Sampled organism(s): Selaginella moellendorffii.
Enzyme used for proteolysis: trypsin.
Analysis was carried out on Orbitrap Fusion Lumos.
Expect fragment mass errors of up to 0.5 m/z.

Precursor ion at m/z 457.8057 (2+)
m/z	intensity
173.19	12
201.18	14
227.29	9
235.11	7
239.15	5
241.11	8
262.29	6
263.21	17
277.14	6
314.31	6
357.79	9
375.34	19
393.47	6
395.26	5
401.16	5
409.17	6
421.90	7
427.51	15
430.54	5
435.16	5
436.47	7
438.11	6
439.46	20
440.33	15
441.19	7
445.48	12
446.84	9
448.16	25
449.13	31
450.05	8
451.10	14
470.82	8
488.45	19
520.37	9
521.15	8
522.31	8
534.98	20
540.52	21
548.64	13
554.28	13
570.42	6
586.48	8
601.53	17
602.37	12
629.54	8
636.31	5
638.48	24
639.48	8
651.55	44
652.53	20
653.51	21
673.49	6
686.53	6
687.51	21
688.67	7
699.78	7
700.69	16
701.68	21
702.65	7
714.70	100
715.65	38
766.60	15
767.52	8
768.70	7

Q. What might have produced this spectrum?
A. {"TVILLISR": "fairly confident"}

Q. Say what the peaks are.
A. [(173.19, "a2"), (201.18, "b2"), (262.29, "y2"), (314.31, "b3"), (375.34, "y3"), (427.51, "b4"), (449.13, "prec-H2O++"), (488.45, "y4"), (540.52, "b5"), (601.53, "y5"), (653.51, "b6"), (714.70, "y6"), (715.65, "y6 M+1")]

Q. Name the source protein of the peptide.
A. RING-type domain-containing protein (SELMODRAFT_88643, D8RA02), residues 91 to 98; it is shared, with other genes numbering 3.

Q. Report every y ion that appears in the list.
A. y2, y3, y4, y5 and y6.

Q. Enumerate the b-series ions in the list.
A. b2, b3, b4, b5 and b6.